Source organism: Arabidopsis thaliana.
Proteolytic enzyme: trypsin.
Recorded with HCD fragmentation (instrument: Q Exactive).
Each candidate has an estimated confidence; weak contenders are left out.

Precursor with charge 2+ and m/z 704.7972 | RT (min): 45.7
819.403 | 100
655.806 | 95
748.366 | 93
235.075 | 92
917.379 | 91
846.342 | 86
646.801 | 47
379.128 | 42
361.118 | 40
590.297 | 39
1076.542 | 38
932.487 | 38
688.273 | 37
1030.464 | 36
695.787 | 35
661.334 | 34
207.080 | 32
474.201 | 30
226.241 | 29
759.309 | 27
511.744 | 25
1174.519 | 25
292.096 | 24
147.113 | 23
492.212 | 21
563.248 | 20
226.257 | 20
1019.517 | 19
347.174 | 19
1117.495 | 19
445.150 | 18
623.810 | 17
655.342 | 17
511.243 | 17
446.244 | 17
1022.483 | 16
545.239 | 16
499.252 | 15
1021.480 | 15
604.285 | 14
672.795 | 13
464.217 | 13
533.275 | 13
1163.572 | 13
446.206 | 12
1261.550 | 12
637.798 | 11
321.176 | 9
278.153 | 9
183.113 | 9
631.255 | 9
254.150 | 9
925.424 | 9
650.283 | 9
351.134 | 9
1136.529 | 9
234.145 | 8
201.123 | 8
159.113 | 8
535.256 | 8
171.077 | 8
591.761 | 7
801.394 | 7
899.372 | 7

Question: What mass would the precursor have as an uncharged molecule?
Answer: 1407.580 Da, the result of (m/z minus 1.00728) times 2.

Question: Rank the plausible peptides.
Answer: M(ox)SGSLASAGSVS(ph)MK
Confidence: 0.99

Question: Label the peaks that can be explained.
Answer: 147.113 (y1), 171.077 (b2-CH4SO), 183.113 (internal SL-H2O), 201.123 (internal SL), 207.080 (a2), 235.075 (b2), 278.153 (y2), 292.096 (b3), 347.174 (y3-H3PO4), 351.134 (a4), 361.118 (b4-H2O), 379.128 (b4), 445.150 (y3), 446.244 (y4-H3PO4), 464.217 (a5), 474.201 (b5-H2O), 492.212 (b5), 499.252 (b6-CH4SO), 533.275 (y5-H3PO4), 535.256 (a6), 545.239 (b6-H2O), 563.248 (b6), 590.297 (y6-H3PO4), 631.255 (y5), 650.283 (b7), 655.806 (prec-H3PO4++), 661.334 (y7-H3PO4), 672.795 (prec-CH4SO++), 688.273 (y6), 695.787 (prec-H2O++), 748.366 (y8-H3PO4), 759.309 (y7), 819.403 (y9-H3PO4), 846.342 (y8), 899.372 (y9-H2O), 917.379 (y9), 932.487 (y10-H3PO4), 1019.517 (y11-H3PO4), 1030.464 (y10), 1076.542 (y12-H3PO4), 1117.495 (y11), 1163.572 (y13-H3PO4), 1174.519 (y12), 1261.550 (y13)

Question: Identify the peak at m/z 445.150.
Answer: The ion at m/z 445.150 is y3, corresponding to the last 3 residues (SMK), charge 1+.

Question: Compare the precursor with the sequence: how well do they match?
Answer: From the calculated m/z, 704.7960, an error of +1.7 ppm follows.

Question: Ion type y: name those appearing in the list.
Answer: y1, y2, y3, y5, y6, y7, y8, y9, y10, y11, y12 and y13.

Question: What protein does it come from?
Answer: Uncharacterized membrane protein At1g16860 (At1g16860, Q9FZ45), residues 94 to 107 (shared; other genes: 1).